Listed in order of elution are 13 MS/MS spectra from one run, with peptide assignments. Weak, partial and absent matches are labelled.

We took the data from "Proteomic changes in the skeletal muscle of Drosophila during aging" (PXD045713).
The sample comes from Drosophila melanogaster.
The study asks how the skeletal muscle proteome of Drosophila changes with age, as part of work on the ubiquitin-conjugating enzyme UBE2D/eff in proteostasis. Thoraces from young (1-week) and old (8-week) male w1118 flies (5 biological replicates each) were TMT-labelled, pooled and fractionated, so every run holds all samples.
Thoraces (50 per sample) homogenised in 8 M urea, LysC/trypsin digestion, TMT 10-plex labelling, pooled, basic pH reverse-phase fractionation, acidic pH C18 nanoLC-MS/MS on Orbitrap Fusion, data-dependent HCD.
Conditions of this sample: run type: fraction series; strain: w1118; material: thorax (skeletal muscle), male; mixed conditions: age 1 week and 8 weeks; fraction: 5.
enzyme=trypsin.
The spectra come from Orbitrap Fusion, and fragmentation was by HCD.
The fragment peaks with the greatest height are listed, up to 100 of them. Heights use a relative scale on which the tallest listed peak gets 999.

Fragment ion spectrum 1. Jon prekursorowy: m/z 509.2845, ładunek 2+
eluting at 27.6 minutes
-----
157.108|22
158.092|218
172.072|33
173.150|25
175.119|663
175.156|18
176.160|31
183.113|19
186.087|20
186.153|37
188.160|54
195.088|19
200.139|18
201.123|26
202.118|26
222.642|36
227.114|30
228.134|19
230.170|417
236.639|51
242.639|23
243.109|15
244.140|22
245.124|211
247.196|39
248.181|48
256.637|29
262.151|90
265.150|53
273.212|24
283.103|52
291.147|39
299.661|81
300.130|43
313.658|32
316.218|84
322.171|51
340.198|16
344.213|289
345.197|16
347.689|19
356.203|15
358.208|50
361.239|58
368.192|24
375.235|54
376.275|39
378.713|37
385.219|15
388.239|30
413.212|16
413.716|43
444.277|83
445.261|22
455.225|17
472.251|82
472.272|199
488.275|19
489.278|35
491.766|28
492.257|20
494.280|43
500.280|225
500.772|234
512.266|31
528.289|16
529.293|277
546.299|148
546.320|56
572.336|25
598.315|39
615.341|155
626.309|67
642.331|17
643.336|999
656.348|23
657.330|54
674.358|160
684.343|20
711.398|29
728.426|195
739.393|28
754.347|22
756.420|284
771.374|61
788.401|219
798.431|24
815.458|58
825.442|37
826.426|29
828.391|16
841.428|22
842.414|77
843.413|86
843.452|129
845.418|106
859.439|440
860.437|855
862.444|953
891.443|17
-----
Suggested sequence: (tmt)-NQGNLSR
Conf.: good, 95%
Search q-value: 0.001; Source protein: acylphosphatase (BcDNA:RH62365, Q9VMR9); Residues: 85-91
Peak labels: 643.34 = b4 | 175.12 = y1 | 230.17 = cleaved tag | 344.21 = b1 | 756.42 = b5 | 529.29 = b3 | 500.77 = precursor-NH3++ | 500.28 = precursor-H2O++ | 158.09 = y1-NH3 | 245.12 = y2-NH3 | 472.27 = b2 | 728.43 = a5 | 674.36 = y6 | 615.34 = a4 | 546.30 = y5 | 843.45 = b6 | 262.15 = y2 | 316.22 = a1 | 444.28 = a2 | 472.25 = y4-NH3 | 626.31 = b4-NH3 | 815.46 = a6 | 657.33 = y6-NH3 | 375.24 = y3 | 358.21 = y3-NH3 | 300.13 = internal QGN | 825.44 = b6-H2O | 489.28 = y4 | 172.07 = internal GN | 512.27 = b3-NH3 | 826.43 = b6-NH3 | 739.39 = b5-NH3 | 201.12 = internal LS | 656.35 = y6-H2O | 157.11 = y1-H2O | 244.14 = y2-H2O | 186.09 = internal QG | 183.11 = internal LS-H2O | 228.13 = internal NL | 200.14 = internal NL-CO | 528.29 = y5-H2O | 413.21 = internal QGNL

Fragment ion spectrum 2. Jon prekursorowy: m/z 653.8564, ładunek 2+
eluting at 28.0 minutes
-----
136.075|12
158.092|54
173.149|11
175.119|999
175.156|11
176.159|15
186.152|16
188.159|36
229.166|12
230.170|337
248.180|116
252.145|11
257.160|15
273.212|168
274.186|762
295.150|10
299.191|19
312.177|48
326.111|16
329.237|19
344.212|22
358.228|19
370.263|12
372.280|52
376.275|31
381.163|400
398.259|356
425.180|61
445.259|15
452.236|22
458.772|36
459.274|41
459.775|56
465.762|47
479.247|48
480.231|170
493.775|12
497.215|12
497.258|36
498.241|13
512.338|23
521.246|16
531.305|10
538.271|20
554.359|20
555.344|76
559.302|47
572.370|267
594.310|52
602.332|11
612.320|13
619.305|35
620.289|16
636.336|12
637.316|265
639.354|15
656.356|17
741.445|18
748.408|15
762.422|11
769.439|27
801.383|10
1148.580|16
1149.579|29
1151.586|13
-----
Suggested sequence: (tmt)-NTNPIPEHR
Conf.: good, 90%
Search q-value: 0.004; Source protein: LP07417p (BcDNA:LP07417, Q9W5E7); Residues: 16-24
Peak labels: 175.12 = y1 | 230.17 = cleaved tag | 158.09 = y1-NH3 | 312.18 = y2 | 559.30 = b3 | 769.44 = b5 | 344.21 = b1 | 538.27 = y4 | 741.45 = a5 | 656.36 = b4 | 521.25 = y4-NH3 | 445.26 = b2 | 748.41 = y6 | 295.15 = y2-NH3 | 531.31 = a3

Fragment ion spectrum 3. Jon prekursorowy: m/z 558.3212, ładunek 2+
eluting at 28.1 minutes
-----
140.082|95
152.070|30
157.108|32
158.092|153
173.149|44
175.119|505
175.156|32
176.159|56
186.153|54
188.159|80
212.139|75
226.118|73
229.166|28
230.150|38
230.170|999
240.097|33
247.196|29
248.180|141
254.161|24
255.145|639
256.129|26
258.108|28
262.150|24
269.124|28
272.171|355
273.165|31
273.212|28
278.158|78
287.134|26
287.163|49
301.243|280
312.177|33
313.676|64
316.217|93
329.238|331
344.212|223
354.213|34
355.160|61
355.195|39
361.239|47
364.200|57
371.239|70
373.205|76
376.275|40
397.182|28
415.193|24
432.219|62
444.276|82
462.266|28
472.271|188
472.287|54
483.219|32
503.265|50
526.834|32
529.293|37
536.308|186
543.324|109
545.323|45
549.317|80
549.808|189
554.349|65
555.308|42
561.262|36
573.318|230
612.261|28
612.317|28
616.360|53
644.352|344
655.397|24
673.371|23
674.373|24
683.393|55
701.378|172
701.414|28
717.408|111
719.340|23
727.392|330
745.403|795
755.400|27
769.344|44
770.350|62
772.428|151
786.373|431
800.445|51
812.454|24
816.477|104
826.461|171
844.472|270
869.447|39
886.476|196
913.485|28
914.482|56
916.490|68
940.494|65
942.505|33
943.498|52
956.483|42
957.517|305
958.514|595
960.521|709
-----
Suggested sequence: (tmt)-NQTATVPR
Conf.: firm, 98%
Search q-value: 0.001
Peak labels: 230.17 = cleaved tag | 745.40 = b5 | 255.15 = y2-NH3 | 175.12 = y1 | 272.17 = y2 | 644.35 = b4 | 727.39 = b5-H2O | 844.47 = b6 | 573.32 = b3 | 344.21 = b1 | 549.81 = precursor-NH3++ | 472.27 = b2 | 826.46 = b6-H2O | 158.09 = y1-NH3 | 772.43 = y7 | 717.41 = a5 | 543.32 = y5 | 816.48 = a6 | 316.22 = a1 | 444.28 = a2 | 549.32 = precursor-H2O++ | 373.21 = internal TATV | 371.24 = y3 | 472.29 = y4 | 616.36 = a4 | 545.32 = a3 | 555.31 = b3-H2O | 354.21 = y3-NH3 | 157.11 = y1-H2O | 755.40 = y7-NH3 | 254.16 = y2-H2O
Likely co-fragmented peptide: (tmt)-VPQEQER, charge 2, m/z 557.81; its peaks: 432.22 = y3 | 554.35 = b3 | 561.26 = y4 | 683.39 = b4 | 786.37 = y6 | 940.49 = b6

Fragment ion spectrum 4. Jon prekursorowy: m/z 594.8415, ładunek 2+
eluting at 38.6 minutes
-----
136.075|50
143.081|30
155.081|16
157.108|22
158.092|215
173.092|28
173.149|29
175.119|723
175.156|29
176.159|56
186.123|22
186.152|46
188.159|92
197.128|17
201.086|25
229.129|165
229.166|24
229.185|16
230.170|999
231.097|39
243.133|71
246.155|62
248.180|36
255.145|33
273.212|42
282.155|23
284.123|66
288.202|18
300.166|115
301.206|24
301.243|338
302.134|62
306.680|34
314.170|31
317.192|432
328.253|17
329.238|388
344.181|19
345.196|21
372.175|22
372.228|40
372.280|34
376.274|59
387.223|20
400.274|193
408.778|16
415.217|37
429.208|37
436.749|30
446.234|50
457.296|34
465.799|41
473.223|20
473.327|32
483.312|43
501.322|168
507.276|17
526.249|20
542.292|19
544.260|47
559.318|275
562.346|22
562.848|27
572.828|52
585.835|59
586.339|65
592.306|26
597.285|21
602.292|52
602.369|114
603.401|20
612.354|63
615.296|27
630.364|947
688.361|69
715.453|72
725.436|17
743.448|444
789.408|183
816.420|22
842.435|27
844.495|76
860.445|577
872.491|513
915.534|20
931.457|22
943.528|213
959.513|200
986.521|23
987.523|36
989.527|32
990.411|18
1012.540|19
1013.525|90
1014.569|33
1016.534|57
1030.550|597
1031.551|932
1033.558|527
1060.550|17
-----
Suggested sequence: (tmt)-LTGELEAAR
Conf.: speculative, 30%
Close rivals: (tmt)-LGTELAEAR (speculative, 25%); (tmt)-LTGELAEAR (speculative, 5%); something else (tentative, 40%)
The order of two neighbouring residues is in doubt.
Peak labels for the leading candidate: 230.17 = cleaved tag | 630.36 = b4 | 175.12 = y1 | 872.49 = b6 | 743.45 = b5 | 317.19 = y3 | 559.32 = y5 | 158.09 = y1-NH3 | 943.53 = b7 | 501.32 = b3 | 229.13 = y2-NH3 | 300.17 = y3-NH3 | 602.37 = a4 | 844.50 = a6 | 715.45 = a5 | 688.36 = y6 | 586.34 = precursor-H2O++ iso1 | 612.35 = b4-H2O | 246.16 = y2 | 585.84 = precursor-H2O++ | 446.23 = y4 | 483.31 = b3-H2O | 429.21 = y4-NH3 | 1014.57 = b8 | 473.33 = a3 | 314.17 = internal LEA | 157.11 = y1-H2O | 372.18 = internal ELE | 915.53 = a7 | 542.29 = y5-NH3 | 725.44 = b5-H2O

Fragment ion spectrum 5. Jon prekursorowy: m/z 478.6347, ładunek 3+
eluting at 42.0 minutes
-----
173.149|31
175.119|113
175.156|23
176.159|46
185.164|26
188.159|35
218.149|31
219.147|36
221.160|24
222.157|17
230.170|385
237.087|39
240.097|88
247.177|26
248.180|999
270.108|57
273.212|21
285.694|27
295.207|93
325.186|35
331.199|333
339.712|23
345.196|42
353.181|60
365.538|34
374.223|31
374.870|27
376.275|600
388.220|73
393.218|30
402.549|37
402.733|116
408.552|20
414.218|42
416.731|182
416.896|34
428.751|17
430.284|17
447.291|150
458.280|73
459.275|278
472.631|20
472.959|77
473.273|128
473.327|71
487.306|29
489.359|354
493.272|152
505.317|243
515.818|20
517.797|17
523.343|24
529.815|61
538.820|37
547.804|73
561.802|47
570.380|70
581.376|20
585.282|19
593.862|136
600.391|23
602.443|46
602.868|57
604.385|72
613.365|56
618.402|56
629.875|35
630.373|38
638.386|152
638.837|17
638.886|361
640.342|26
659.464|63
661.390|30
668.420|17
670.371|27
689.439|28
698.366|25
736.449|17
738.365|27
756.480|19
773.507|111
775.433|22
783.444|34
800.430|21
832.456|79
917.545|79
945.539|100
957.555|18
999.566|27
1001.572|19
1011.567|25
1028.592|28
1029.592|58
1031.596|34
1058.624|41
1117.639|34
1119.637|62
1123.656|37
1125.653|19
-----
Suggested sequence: (tmt)-RM(ox)IEGILK(tmt)
Conf.: speculative, 25%
Close rivals: something else (fair, 75%)
Peak labels: 376.28 = y1 | 230.17 = cleaved tag | 489.36 = y2 | 416.73 = b5++ | 473.27 = b6++ | 945.54 = b6 | 917.55 = a6 | 832.46 = b5 | 472.96 = precursor-NH3+++ | 388.22 = b4++ | 659.46 = y4 | 529.82 = b7++ | 618.40 = a3 | 602.44 = y3 | 1058.62 = b7 | 1031.60 = y7-NH3 | 775.43 = b4 | 472.63 = precursor-H2O+++

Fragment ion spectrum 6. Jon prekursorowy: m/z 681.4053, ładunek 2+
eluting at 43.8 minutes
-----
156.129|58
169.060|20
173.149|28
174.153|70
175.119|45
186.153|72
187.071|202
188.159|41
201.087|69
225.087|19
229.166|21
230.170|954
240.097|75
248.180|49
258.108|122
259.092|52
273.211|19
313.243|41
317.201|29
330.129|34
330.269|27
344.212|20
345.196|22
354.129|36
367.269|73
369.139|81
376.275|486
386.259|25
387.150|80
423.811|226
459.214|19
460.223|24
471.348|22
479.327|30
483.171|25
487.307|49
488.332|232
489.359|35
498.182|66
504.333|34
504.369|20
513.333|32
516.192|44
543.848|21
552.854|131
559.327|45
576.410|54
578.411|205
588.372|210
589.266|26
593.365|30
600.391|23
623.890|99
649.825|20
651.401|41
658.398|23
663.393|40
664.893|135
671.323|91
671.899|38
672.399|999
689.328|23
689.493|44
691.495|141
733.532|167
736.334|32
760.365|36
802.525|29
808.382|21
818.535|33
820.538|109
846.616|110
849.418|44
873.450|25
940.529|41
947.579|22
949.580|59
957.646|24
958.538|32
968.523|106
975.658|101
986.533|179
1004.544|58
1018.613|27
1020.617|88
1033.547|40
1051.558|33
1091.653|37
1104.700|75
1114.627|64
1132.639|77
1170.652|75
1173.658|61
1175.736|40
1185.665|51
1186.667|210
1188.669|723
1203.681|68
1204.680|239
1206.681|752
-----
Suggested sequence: (tmt)-NESEAIIK(tmt)
Conf.: fair, 80%
Close rivals: something else (speculative, 20%)
Peak labels: 672.40 = precursor-H2O++ | 230.17 = cleaved tag | 376.28 = y1 | 986.53 = b7 | 968.52 = b7-H2O | 671.32 = b4-H2O | 760.37 = b5 | 489.36 = y2 | 958.54 = a7 | 802.53 = y5 | 873.45 = b6 | 689.33 = b4 | 471.35 = y2-H2O | 344.21 = b1

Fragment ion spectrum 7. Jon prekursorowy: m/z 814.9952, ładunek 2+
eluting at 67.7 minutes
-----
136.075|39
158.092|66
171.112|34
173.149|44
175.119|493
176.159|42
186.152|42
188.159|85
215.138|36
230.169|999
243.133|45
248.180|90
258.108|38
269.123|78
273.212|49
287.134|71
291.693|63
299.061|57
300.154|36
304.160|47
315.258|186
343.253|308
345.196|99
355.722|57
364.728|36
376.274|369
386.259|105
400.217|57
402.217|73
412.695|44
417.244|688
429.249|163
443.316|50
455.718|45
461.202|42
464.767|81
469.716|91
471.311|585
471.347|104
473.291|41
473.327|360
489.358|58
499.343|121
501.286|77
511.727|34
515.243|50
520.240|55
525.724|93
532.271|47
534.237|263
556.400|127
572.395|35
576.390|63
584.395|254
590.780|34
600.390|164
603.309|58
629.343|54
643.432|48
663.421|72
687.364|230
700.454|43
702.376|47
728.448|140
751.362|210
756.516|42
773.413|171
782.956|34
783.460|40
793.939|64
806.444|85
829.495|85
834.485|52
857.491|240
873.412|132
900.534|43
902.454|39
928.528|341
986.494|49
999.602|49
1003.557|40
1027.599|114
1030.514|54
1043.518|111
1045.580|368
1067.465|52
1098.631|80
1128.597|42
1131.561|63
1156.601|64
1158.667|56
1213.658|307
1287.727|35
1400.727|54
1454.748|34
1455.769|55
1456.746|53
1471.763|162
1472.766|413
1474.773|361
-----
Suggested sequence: (tmt)-IQLPNGNSSIK(tmt)
Conf.: good, 90%
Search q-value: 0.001
Peak labels: 230.17 = cleaved tag | 471.31 = b2 | 376.27 = y1 | 1045.58 = y8 | 343.25 = b1 | 584.40 = b3 | 315.26 = a1 | 556.40 = a3 | 471.35 = y2-H2O | 269.12 = internal PNG | 663.42 = y4 | 576.39 = y3 | 489.36 = y2 | 1158.67 = y9 | 834.49 = y6 | 443.32 = a2

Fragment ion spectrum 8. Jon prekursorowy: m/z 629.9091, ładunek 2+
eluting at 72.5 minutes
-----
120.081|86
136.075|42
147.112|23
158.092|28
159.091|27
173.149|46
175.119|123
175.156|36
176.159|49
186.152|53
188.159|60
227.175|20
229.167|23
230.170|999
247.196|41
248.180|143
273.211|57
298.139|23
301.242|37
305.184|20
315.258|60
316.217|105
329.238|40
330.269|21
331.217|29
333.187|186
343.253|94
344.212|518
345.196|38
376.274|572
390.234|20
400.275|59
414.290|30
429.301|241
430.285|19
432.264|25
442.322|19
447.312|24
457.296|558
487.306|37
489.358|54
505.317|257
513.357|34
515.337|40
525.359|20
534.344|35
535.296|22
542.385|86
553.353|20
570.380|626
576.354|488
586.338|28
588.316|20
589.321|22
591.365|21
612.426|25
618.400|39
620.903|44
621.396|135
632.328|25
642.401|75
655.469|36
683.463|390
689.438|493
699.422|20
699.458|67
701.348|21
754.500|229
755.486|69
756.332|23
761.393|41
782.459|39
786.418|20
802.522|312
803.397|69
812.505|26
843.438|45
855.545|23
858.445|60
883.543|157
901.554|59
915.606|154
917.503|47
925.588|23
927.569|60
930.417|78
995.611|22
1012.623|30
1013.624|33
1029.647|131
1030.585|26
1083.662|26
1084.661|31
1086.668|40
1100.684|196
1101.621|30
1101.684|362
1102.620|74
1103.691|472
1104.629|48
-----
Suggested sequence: (tmt)-NILIEAK(tmt)
Conf.: tentative, 45%
Close rivals: (tmt)-NLLLEAK(tmt) (tentative, 45%); something else (speculative, 10%)
The sequence fits with Ile and with Leu.
Peak labels for the leading candidate: 230.17 = cleaved tag | 570.38 = b3 | 376.27 = y1 | 457.30 = b2 | 344.21 = b1 | 689.44 = y4 | 576.35 = y3 | 683.46 = b4 | 802.52 = y5 | 429.30 = a2 | 883.54 = b6 | 915.61 = y6 | 621.40 = precursor-NH3++ | 316.22 = a1 | 542.39 = a3 | 620.90 = precursor-H2O++ | 655.47 = a4 | 812.51 = b5 | 447.31 = y2 | 855.55 = a6 | 553.35 = b3-NH3 | 227.18 = internal IL | 430.29 = y2-NH3

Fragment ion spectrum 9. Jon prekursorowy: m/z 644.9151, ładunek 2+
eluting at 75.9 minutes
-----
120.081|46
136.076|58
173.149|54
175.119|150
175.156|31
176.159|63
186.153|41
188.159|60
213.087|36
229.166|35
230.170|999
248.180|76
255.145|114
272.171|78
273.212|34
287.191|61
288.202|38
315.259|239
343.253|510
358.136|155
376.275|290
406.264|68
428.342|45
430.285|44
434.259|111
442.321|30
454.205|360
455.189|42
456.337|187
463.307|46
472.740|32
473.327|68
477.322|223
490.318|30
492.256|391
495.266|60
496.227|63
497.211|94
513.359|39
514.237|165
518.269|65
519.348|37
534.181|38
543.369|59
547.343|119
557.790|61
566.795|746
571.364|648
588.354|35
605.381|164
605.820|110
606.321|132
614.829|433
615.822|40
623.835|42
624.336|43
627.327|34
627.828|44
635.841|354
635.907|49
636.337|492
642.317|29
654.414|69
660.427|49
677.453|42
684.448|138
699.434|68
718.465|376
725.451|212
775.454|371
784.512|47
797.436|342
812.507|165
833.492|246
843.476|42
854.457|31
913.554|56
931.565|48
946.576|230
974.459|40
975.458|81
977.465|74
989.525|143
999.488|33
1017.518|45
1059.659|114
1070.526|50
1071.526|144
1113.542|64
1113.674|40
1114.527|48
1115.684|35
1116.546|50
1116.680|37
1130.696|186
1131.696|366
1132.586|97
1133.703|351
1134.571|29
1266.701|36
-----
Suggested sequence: (tmt)-LIDLQTK(tmt)
Conf.: good, 90%
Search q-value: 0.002; Source protein: LD24318p (Dmel\CG15514, Q9VAF2); Residues: 292-298
Peak labels: 230.17 = cleaved tag | 571.36 = b3 | 343.25 = b1 | 718.47 = y4 | 376.28 = y1 | 833.49 = y5 | 315.26 = a1 | 946.58 = y6 | 477.32 = y2 | 456.34 = b2 | 812.51 = b5 | 605.38 = y3 | 684.45 = b4 | 543.37 = a3 | 913.55 = b6 | 635.91 = precursor-H2O++ | 784.51 = a5 | 428.34 = a2 | 588.35 = y3-NH3

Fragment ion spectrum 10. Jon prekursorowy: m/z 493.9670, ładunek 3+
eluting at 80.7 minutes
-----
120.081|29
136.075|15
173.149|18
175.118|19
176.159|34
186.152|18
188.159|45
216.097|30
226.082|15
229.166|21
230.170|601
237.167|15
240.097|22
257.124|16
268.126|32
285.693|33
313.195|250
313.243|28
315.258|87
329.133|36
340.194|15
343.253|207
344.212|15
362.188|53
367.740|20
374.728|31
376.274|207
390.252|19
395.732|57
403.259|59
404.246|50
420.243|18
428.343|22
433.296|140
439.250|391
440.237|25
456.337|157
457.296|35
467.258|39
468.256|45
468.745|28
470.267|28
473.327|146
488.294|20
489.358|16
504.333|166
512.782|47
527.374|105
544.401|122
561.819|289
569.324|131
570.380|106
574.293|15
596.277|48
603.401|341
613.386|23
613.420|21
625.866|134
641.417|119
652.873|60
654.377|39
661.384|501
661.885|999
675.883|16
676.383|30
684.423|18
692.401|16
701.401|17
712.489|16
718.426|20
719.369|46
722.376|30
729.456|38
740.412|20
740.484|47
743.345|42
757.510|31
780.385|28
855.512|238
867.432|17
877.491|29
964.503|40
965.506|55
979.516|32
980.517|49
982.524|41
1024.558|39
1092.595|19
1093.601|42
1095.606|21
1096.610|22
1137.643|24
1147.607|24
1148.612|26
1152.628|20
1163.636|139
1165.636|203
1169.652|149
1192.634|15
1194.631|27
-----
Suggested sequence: unidentified

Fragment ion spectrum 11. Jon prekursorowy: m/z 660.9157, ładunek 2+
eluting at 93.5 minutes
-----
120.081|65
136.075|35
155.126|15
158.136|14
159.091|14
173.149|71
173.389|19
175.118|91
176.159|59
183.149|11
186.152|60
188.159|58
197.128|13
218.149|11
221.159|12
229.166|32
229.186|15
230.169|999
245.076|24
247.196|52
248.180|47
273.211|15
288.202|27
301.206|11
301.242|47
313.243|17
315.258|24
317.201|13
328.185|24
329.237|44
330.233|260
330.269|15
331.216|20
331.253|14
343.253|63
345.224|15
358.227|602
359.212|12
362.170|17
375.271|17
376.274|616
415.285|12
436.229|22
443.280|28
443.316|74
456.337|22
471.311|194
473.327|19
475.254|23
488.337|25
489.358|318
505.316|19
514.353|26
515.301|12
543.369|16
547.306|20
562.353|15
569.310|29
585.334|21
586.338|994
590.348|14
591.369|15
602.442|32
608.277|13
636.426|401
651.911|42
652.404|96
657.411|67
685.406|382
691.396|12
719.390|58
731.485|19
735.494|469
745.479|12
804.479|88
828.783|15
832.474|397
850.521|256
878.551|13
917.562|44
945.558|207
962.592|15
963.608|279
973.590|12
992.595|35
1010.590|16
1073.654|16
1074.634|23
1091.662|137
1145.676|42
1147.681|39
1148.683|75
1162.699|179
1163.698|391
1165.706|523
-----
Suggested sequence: (tmt)-LQDVFIK(tmt)
Conf.: tentative, 50%
Close rivals: (tmt)-LDQVFIK(tmt) (speculative, 10%); something else (tentative, 40%)
The order of two neighbouring residues is in doubt.
Peak labels for the leading candidate: 230.17 = cleaved tag | 586.34 = b3 | 376.27 = y1 | 735.49 = y4 | 636.43 = y3 | 832.47 = b5 | 685.41 = b4 | 489.36 = y2 | 850.52 = y5 | 945.56 = b6 | 471.31 = b2 | 652.40 = precursor-NH3++ | 804.48 = a5 | 443.32 = a2 | 657.41 = a4 | 120.08 = imm. F | 343.25 = b1 | 917.56 = a6 | 651.91 = precursor-H2O++ | 569.31 = b3-NH3 | 315.26 = a1 | 475.25 = internal DVFI | 362.17 = internal DVF

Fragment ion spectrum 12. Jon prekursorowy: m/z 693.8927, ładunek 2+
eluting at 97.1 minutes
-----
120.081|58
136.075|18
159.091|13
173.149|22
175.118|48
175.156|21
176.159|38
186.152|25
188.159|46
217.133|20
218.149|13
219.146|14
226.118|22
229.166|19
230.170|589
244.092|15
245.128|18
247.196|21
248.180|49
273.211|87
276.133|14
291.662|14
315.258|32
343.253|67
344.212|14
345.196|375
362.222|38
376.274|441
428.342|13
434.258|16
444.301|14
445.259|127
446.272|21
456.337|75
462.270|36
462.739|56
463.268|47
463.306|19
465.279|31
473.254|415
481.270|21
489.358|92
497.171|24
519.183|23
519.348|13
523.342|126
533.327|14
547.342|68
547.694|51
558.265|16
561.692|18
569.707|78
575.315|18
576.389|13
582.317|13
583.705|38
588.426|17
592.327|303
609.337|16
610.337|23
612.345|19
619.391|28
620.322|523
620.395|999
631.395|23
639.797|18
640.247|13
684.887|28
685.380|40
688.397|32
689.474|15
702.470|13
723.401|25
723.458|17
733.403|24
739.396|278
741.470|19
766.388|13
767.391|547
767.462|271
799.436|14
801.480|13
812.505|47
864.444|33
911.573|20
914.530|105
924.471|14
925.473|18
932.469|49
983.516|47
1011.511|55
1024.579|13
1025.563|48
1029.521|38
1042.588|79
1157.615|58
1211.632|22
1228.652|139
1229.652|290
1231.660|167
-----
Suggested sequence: (tmt)-DQFFPFK(tmt)
Conf.: good, 90%
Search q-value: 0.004
Peak labels: 620.40 = y3 | 230.17 = cleaved tag | 767.39 = b4 | 620.32 = b3 | 376.27 = y1 | 473.25 = b2 | 345.20 = b1 | 592.33 = a3 | 739.40 = a4 | 767.46 = y4 | 445.26 = a2 | 523.34 = y2 | 914.53 = y5 | 1042.59 = y6 | 120.08 = imm. F | 1011.51 = b6 | 1025.56 = y6-NH3 | 983.52 = a6 | 685.38 = precursor-NH3++ | 864.44 = b5 | 684.89 = precursor-H2O++ | 217.13 = internal FP-CO | 245.13 = internal FP | 276.13 = internal QF

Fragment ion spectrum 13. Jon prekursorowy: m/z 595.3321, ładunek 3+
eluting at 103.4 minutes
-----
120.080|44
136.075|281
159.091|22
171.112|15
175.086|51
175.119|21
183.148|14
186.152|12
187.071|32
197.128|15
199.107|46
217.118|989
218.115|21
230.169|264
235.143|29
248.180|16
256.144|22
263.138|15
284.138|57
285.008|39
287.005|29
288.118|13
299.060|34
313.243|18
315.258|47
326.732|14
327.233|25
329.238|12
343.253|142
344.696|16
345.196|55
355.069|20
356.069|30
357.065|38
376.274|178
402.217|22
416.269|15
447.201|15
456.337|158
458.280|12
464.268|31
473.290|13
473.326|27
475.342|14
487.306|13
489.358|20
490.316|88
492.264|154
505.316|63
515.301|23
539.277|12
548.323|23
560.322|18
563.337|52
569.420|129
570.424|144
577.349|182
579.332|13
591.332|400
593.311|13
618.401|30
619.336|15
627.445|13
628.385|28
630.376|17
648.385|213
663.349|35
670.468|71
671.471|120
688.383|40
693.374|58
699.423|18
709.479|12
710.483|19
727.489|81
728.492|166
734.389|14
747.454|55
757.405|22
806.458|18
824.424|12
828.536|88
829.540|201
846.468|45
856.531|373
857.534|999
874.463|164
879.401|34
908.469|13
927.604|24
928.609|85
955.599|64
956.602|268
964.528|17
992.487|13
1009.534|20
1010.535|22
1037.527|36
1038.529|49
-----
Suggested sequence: (tmt)-DFVPWYVASNK(tmt)
Conf.: firm, 99%
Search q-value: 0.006
Peak labels: 591.33 = b3 | 136.08 = imm. Y | 230.17 = cleaved tag | 648.39 = y4 | 577.35 = y3 | 376.27 = y1 | 874.46 = b5 | 492.26 = b2 | 490.32 = y2 | 345.20 = b1 | 747.45 = y5 | 563.34 = a3 | 846.47 = a5 | 120.08 = imm. F | 688.38 = b4 | 1037.53 = b6 | 464.27 = a2 | 1010.54 = a6 iso1 | 159.09 = imm. W | 1009.53 = a6 | 560.32 = y3-NH3 | 630.38 = y4-H2O | 447.20 = internal PWY | 473.29 = y2-NH3